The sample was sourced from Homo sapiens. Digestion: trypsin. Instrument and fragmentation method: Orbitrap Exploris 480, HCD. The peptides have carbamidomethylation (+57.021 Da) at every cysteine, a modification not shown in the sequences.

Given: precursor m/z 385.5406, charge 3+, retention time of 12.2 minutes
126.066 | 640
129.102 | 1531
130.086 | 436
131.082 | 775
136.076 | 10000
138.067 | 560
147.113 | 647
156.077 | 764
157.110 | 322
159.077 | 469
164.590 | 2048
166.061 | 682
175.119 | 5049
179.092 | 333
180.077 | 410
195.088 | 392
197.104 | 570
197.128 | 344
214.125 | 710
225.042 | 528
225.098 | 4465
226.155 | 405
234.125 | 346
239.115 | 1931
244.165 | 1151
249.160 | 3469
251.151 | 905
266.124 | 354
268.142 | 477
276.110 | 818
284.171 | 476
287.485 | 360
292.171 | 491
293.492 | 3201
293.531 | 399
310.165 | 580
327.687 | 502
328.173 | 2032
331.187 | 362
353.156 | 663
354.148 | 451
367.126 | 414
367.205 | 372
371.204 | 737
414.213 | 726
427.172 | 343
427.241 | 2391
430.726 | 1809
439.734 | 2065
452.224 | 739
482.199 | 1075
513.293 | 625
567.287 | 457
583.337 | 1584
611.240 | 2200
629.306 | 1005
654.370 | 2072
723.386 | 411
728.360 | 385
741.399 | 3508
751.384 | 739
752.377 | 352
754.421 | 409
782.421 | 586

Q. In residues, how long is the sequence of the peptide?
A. It has 10 residues.

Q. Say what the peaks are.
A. 136.076 (Imm-Y), 175.119 (y1), 225.098 (internal-HS), 741.399 (y7), 249.160 (a2), 293.492 (y8+++), 427.241 (y3), 654.370 (y6), 439.734 (y8++), 164.590 (y2++), 328.173 (y2), 430.726 (y8-H2O++), 583.337 (y5), 629.306 (b6), 251.151 (internal-IH), 131.082 (internal-SA-CO), 156.077 (y2-NH3++), 371.204 (y7++), 414.213 (b3), 214.125 (y3++), 353.156 (internal-HSAG), 310.165 (y2-H2O), 197.104 (internal-HS-CO), 327.687 (y6++), 292.171 (y5++), 159.077 (internal-SA), 723.386 (y7-H2O), 331.187 (y9+++), 157.110 (y1-H2O)

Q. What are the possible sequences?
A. YIHSAGVVH[+15.9949]R (0.90)